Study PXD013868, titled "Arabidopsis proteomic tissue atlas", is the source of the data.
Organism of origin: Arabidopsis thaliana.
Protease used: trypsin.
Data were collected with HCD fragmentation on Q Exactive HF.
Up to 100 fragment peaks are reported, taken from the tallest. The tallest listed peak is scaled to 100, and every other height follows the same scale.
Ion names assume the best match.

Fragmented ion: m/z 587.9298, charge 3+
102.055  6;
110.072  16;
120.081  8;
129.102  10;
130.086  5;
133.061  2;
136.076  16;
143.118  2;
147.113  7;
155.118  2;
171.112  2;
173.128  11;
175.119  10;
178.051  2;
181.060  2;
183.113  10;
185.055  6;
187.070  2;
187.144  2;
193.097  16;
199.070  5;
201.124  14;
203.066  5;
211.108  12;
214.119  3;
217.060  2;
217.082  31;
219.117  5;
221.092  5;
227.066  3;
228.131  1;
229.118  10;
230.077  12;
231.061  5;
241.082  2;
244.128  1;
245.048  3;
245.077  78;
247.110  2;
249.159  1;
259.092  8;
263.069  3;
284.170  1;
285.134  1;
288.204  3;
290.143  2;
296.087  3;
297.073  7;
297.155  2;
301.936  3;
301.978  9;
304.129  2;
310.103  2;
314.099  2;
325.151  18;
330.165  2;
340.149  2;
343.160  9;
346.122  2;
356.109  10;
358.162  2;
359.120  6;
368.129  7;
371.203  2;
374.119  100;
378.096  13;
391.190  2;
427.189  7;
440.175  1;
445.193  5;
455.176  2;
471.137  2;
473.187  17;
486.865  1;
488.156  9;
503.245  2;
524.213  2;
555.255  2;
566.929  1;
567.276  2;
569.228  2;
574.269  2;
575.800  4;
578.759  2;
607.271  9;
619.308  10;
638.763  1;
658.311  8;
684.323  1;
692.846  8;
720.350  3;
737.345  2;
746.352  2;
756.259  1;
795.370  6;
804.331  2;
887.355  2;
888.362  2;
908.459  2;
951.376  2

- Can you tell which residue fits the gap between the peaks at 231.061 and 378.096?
  The spacing of 147.035 matches methionine (M) with oxidation, whose residue mass is 147.035.

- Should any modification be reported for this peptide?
  Yes, this peptide has oxidation on M3.

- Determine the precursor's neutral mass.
  (m/z − 1.00728) × 3 = 1760.768 Da.

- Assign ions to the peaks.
  147.11: y1 +K, 284.17: y2 +H, 371.20: y3 +S, 658.31: y6 +ASE, 795.37: y7 +H, 908.46: y8 +L, 575.80: y10++ +LE, 619.31: y11++ +S, 692.85: y12++ +F, 231.06: b2 +DD, 378.10: b3 +M[+15.9949], 129.10: y1-H2O, 130.09: y1-NH3, 285.13: y5-H2O++, 567.28: y10-NH3++, 314.10: b3-CH4SO, 203.07: a2, 102.06: Imm-E, 110.07: Imm-H, 120.08: Imm-F

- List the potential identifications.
  1. DDM[+15.9949]FSLELHASESHK - very strong
Likely co-fragmented peptide: GYM[+15.9949]VGNGLM[+15.9949]DDFHDR, 3+, precursor 586.91. Ions: 175.12: y1, 221.09: b2, 290.14: y2, 368.13: b3, 524.21: b5, 574.27: y4, 804.33: y6